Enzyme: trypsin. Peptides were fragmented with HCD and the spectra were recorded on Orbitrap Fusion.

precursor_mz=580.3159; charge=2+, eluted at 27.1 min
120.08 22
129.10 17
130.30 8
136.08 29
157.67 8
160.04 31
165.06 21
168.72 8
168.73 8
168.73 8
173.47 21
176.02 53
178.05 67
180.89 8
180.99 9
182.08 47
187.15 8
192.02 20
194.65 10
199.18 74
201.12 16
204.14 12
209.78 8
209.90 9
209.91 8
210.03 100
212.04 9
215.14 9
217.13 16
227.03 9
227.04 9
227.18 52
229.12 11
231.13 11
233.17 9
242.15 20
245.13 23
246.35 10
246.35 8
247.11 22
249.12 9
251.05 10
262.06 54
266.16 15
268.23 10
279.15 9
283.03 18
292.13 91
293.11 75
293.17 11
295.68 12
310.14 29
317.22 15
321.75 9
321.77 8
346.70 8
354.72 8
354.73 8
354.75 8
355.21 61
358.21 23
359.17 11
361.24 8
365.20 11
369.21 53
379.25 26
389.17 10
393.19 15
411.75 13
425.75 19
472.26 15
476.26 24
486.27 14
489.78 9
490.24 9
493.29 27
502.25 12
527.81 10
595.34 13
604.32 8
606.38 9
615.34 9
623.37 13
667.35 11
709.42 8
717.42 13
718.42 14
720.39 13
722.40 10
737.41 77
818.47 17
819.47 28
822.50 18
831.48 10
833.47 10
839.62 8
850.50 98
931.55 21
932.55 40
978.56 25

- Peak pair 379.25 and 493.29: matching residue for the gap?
  The spacing comes out at 114.04. That corresponds to asparagine (N), residue mass 114.04.

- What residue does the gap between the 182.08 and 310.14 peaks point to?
  The observed gap, 128.06, agrees with the residue mass of glutamine (Q), 128.06.

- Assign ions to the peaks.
  120.08 imm F, 136.08 imm Y, 182.08 y1, 266.16 b2, 292.13 y2-H2O, 293.11 y2-NH3, 295.68 b5++, 310.14 y2, 358.21 PFI internal, 359.17 NPF internal, 361.24 b3-H2O, 365.20 HLN internal, 369.21 b6++, 379.25 b3, 425.75 b7++, 472.26 LNPF internal, 476.26 b4-NH3, 486.27 PFIQ internal, 489.78 b8++, 493.29 b4, 667.35 y5, 709.42 a6, 720.39 b6-NH3, 737.41 b6, 822.50 a7, 833.47 b7-NH3, 850.50 b7, 978.56 b8

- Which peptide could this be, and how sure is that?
  KHLNPFIQY, 99%

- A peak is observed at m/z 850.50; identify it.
  m/z 850.50, ion b7, the first 7 residues (KHLNPFI), charge 1+.

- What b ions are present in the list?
  b2, b3, b4, b5, b6, b7 and b8.